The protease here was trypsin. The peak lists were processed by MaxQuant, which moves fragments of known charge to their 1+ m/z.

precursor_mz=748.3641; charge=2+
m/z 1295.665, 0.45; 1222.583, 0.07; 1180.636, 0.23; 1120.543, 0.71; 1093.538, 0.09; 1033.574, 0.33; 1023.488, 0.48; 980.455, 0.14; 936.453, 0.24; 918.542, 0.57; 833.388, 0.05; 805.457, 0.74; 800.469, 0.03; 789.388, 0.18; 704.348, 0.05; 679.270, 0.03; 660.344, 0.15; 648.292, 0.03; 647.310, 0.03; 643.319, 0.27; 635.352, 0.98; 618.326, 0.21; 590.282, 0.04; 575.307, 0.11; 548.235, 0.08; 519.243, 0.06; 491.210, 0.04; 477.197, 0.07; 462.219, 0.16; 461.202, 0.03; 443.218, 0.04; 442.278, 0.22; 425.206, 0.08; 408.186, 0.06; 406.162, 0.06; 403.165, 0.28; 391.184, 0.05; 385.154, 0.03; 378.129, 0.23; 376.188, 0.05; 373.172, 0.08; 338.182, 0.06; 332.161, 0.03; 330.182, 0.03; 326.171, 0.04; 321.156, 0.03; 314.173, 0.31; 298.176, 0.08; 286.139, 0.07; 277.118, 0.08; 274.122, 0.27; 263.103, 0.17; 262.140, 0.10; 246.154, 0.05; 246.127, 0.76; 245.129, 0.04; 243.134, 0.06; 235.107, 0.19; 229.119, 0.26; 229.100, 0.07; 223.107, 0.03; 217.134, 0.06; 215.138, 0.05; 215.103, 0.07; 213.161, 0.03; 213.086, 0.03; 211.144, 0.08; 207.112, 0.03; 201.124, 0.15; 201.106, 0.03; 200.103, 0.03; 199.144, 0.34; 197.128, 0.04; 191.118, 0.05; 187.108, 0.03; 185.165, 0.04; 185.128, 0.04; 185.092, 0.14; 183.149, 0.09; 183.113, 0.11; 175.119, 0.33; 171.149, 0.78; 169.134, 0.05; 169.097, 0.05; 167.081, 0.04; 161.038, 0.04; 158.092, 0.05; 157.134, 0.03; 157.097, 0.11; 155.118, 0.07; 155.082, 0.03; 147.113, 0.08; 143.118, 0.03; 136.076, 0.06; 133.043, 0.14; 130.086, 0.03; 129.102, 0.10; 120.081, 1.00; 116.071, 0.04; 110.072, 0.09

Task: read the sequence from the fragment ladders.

The 2+ precursor ion, m/z 748.3641, has neutral mass 1494.714 Da.

Starting from water plus a proton (19.018), the y series reads from the C-terminus:
y1 175.119: +156.101 = R
y2 246.154: +71.035 = A
y4 442.278: +196.124 = a gap that fits P + V (order open)
y ion 660.344: +218.066 = a gap that fits A + M(+15.99), or M + S (order open)
y ion 789.388: +129.044 = E
y ion 936.453: +147.065 = F
y ion 1023.488: +87.035 = S
y ion 1120.543: +97.055 = P
Step from the last y ion to MH+: 375.18 = a gap, left open

b series (read from the N-terminus; start 1.007, a proton):
b2 229.119: +228.112 = a gap that fits D + L/I, or E + V, or M + P (order open)
b3 376.188: +147.069 = F

So far the sequence reads [gap 228.112]FPSFE[gap 218.066][gap 196.124]AR, with masses in place of the unread parts.

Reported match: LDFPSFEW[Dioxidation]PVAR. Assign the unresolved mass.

228.112 Da is LD, whose residues add up to 228.111.
218.066 Da is W[Dioxidation], whose residues add up to 218.069.
196.124 Da is PV, whose residues add up to 196.121.
Peptide mass: 1494.714 Da (calculated).

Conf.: fairly high
Peak assignments:
y1: 175.119
y2: 246.154
y4: 442.278
y5: 660.344
y6: 789.388
y7: 936.453
y8: 1023.488
y9: 1120.543
b2: 229.119
b3: 376.188
y1-NH3: 158.092
y5-NH3: 643.319
a2: 201.124
FPS internal: 332.161
PSFE internal: 461.202
PSFEW[Dioxidation] internal: 679.270
immonium F: 120.081